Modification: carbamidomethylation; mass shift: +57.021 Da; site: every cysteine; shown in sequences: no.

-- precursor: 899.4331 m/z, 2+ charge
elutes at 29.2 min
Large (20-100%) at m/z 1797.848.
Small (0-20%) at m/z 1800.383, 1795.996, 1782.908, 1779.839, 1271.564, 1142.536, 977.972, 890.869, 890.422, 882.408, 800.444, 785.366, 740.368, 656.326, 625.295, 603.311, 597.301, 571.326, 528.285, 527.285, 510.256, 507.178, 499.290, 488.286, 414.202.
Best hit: [+27.9949]-KQELEEICHDLEAR, probability 0.50; K[+27.9949]QELEEICHDLEAR, probability 0.25
Annotated peaks for the leading candidate: b3 at 414.20; y4 at 488.29; a4 at 499.29; b4-NH3 at 510.26; b4 at 527.29; y5 at 603.31; b5 at 656.33; y6 at 740.37; b6 at 785.37; prec-H2O²⁺ at 890.42; y9 at 1142.54; y10 at 1271.56; prec at 1797.85

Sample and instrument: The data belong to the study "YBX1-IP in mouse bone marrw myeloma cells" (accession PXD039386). The specimen is from Mus musculus. Experimental condition: material: bone marrow myeloma cells; treatment: immunoprecipitation with anti-YBX1 antibody; extract: YBX1 immunoprecipitate, in-gel trypsin digest. The proteins had been digested by trypsin. Precursors were fragmented using CID; instrument: Q Exactive HF.